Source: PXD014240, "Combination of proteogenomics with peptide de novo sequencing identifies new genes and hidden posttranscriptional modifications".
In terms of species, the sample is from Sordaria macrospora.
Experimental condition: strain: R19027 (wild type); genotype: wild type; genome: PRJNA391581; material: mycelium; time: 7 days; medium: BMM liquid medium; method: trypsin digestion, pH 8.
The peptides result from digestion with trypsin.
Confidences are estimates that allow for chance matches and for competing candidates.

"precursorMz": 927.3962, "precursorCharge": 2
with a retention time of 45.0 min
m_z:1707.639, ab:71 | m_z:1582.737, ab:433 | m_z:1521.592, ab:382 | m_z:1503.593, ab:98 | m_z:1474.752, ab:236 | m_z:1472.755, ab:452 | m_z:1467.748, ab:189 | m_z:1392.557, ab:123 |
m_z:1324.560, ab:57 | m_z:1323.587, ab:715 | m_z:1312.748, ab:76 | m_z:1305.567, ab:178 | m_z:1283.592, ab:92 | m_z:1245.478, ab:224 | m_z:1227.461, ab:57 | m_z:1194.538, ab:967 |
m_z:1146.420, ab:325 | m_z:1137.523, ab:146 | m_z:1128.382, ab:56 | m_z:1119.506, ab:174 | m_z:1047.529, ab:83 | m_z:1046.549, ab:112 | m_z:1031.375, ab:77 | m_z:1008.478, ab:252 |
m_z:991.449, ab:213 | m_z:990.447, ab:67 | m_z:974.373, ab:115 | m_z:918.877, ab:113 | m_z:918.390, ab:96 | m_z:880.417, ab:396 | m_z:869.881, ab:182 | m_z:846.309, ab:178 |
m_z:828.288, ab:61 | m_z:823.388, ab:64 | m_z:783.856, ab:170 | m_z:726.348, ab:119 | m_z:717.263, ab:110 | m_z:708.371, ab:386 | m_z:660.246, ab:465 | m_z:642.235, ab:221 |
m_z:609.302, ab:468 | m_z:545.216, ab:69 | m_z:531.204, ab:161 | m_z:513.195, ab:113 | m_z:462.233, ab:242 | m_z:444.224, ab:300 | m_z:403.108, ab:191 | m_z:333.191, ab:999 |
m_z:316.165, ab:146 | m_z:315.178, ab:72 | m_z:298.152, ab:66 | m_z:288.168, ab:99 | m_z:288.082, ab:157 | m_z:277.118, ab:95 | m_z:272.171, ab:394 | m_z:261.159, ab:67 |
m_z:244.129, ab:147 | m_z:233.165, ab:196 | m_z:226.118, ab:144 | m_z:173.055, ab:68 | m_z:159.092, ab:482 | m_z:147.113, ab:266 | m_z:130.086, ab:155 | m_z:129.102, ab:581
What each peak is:
y1+ +K: 147.113
y2+ +W: 333.191
y3+ +E: 462.233
y4+ +F: 609.302
y5+ +V: 708.371
y6+ +D: 823.388
y7+ +G: 880.417
y8+ +Q: 1008.478
y9+ +E: 1137.523
y10+ +G: 1194.538
y11+ +E: 1323.587
y12++ +K: 726.348
y13++ +D: 783.856
y15++ +GD: 869.881
b2+ +DG: 173.055
b3+ +D: 288.082
b4+ +D: 403.108
b5+ +K: 531.204
b6+ +E: 660.246
b7+ +G: 717.263
b8+ +E: 846.309
b9+ +Q: 974.373
b10+ +G: 1031.375
b11+ +D: 1146.420
b12+ +V: 1245.478
b13+ +F: 1392.557
b14+ +E: 1521.592
y1-H2O+: 129.102
y1-NH3+: 130.086
y2-H2O+: 315.178
y2-NH3+: 316.165
y3-H2O+: 444.224
y8-NH3+: 991.449
y9-H2O+: 1119.506
y11-H2O+: 1305.567
b5-H2O+: 513.195
b6-H2O+: 642.235
b8-H2O+: 828.288
b12-H2O+: 1227.461
b14-H2O+: 1503.593
precursor-H2O++: 918.390
precursor-NH3++: 918.877
int(DK): 244.129
int(FE): 277.118
W immonium: 159.092
Call: DGDDKEGEQGDVFEWK [99%]
PTMs: none
Monoisotopic mass: 1852.7752 Da
Precursor error: +1.5 ppm
Bonds covered: 15 of 15
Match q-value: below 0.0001
Protein: NAD(+) diphosphatase (SMACR_06704, A0A8S8ZWD5)
Position in protein: 155-170
Observed mass: 1852.778 Da
Residues the ladder does not order: none